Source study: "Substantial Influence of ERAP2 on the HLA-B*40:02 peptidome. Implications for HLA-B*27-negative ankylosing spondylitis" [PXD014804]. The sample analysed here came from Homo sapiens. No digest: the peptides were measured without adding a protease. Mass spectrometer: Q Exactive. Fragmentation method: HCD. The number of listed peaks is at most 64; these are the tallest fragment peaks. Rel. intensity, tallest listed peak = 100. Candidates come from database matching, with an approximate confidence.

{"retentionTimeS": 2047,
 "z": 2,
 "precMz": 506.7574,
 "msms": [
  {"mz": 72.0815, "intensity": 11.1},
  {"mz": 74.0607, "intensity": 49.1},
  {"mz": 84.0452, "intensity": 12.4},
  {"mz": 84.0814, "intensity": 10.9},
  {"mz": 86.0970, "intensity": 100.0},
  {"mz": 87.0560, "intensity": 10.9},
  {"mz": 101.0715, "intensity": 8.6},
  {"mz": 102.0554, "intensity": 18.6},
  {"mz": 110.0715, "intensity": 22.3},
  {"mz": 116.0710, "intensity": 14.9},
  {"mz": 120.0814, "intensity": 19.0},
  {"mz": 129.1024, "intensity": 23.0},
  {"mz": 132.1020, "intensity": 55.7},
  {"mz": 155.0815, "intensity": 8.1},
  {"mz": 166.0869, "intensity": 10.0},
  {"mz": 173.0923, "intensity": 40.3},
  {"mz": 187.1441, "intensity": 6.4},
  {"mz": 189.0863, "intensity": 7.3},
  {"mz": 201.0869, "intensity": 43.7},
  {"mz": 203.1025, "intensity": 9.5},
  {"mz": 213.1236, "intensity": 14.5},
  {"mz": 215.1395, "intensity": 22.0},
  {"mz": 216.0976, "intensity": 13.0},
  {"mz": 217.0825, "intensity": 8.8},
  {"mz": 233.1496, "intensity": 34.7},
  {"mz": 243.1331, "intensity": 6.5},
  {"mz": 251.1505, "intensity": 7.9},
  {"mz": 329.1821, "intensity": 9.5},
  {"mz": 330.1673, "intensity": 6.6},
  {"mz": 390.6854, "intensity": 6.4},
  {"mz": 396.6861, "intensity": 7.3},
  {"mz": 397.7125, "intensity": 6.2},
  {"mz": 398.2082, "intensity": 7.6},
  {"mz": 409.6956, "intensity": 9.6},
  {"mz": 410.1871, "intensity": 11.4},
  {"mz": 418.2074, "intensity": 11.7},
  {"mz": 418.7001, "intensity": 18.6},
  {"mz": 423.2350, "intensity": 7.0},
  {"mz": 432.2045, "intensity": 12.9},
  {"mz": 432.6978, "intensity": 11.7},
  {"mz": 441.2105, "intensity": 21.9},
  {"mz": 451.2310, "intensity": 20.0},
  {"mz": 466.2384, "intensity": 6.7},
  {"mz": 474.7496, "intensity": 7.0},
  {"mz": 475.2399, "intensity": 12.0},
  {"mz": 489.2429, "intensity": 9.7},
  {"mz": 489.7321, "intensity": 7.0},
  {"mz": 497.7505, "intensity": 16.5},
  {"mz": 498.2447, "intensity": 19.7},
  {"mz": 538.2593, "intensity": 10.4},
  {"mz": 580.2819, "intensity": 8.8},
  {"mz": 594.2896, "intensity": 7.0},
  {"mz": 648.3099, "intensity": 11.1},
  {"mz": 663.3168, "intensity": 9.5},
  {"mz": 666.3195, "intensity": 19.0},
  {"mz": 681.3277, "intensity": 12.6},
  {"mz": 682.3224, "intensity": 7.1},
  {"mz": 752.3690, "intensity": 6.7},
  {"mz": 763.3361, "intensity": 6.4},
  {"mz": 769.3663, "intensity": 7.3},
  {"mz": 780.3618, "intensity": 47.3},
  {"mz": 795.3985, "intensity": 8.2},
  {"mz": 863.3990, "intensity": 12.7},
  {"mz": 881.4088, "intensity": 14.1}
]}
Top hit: AELHSQNTL (near certain)
Formula: C42H69N13O16 | Intensity explained: 74% | Bonds covered: 6 of 8 | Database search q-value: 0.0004 | Protein match: Transcription factor Jun (JUN, P05412) | Position in protein: 119-127 | Observed mass: 1011.500 Da
Peaks accounted for:
imm. T 74.0607
imm. E-18 84.0452
imm. L/I 86.0970
imm. N 87.0560
imm. Q 101.0715
imm. E 102.0554
imm. H 110.0715
y1 132.1020
a2 173.0923
b2 201.0869
y2-18 215.1395
int. SQ 216.0976
y2 233.1496
int. EL 243.1331
int. LH 251.1505
y3-18 329.1821
y3-17 330.1673
b7^2+ 390.6854
y7-18^2+ 397.7125
y7-17^2+ 398.2082
a4 423.2350
b8-18^2+ 432.2045
b8-17^2+ 432.6978
b8^2+ 441.2105
b4 451.2310
int. LHSQ 466.2384
precursor-18^2+ 497.7505
precursor-17^2+ 498.2447
b5 538.2593
b6-18 648.3099
b6 666.3195
y6-18 681.3277
y6-17 682.3224
a7 752.3690
b7-17 763.3361
b7 780.3618
y7-17 795.3985
b8-18 863.3990
b8 881.4088